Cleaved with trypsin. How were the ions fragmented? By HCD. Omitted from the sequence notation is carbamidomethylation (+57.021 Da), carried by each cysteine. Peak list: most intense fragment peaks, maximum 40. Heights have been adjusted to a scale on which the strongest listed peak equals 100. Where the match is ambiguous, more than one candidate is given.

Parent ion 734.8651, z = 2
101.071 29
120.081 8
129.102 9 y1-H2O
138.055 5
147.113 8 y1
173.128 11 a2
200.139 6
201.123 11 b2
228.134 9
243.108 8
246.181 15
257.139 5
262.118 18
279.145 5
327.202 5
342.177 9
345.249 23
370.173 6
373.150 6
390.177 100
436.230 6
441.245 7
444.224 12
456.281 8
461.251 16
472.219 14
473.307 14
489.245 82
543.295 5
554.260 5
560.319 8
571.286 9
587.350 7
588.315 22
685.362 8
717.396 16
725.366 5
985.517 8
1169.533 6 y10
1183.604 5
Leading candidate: TVVSNEAYSELEK
Conf.: 60%
Alternatives: SIWVEEQYMGVK, probability 5%
More than one peptide fits the precursor and some of the fragments.
Measured neutral mass: 1467.716 Da